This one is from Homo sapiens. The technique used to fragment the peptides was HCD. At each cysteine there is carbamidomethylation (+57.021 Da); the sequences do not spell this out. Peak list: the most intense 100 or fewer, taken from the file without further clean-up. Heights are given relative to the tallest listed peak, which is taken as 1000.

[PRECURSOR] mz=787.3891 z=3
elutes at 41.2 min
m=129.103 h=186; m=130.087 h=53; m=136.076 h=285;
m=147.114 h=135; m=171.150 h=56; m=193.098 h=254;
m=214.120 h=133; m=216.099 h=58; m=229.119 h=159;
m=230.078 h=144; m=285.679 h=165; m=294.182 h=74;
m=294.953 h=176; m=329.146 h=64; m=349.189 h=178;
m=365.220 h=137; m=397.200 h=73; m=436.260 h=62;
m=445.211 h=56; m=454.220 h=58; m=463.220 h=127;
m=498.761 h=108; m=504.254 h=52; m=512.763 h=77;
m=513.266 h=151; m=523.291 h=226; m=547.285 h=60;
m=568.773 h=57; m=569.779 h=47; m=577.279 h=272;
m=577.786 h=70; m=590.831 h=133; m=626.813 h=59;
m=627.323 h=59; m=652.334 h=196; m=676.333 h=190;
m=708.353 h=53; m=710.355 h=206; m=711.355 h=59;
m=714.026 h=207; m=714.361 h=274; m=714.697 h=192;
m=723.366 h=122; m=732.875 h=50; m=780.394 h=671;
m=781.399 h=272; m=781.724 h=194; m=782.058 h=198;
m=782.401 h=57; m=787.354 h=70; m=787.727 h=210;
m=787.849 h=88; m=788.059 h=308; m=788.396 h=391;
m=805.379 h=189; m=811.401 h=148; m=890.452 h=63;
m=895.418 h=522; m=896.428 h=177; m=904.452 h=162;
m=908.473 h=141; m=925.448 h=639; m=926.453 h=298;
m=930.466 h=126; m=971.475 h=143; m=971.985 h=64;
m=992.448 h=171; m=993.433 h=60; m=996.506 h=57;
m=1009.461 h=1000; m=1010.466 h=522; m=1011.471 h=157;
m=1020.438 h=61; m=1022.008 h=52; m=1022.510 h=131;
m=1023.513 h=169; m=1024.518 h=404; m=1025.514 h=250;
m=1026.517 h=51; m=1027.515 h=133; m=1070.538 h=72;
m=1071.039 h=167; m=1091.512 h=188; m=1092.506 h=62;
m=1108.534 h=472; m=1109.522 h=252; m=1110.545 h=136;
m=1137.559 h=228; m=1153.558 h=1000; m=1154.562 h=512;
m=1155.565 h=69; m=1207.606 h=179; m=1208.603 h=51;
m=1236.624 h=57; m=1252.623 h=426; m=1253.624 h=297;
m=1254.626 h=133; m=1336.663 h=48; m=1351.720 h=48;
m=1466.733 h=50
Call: KGYPTYTNVEVVNDGAESAAFK
Reliability: 99%
Chemical formula: C105H158N26O36
Theoretical neutral mass: 2359.1332 Da
Precursor mass error: +5.2 ppm
Share of listed intensity explained: 69%
Bonds covered: 18 of 21
Taxon: Homo sapiens
Precursor neutral mass: 2359.145 Da
Order not shown by the fragments: K1-Y3, P4-T5
Fragment ions:
129.103	y1-H2O
130.087	y1-NH3
136.076	Y immonium
147.114	y1
214.120	internal-NV
216.099	internal-TN
229.119	internal-VE
230.078	internal-ND
294.182	y2
329.146	internal-VND
349.189	b3
365.220	y3
397.200	b7-H2O^2
436.260	y4
454.220	b8-H2O^2
463.220	b8^2
504.254	b9-NH3^2
512.763	b9^2
523.291	y5
547.285	b5
568.773	b10-NH3^2
577.279	b10^2
577.786	b10^2 isotope
626.813	b11^2
652.334	y6
676.333	internal-PTYTNV
710.355	b6
711.355	b6 isotope
723.366	y7
780.394	y8
781.399	y8 isotope
781.724	p-NH3^3
782.058	p-NH3^3 isotope
782.401	y8 2nd isotope
811.401	b7
895.418	y9
896.428	y9 isotope
925.448	b8
926.453	b8 isotope
992.448	y10-NH3
1009.461	y10
1010.466	y10 isotope
1011.471	y10 2nd isotope
1024.518	b9
1025.514	b9 isotope
1026.517	b9 2nd isotope
1091.512	y11-NH3
1092.506	y11-NH3 isotope
1108.534	y11
1153.558	b10
1154.562	b10 isotope
1155.565	b10 2nd isotope
1207.606	y12
1208.603	y12 isotope
1252.623	b11
1253.624	b11 isotope
1254.626	b11 2nd isotope
1336.663	y13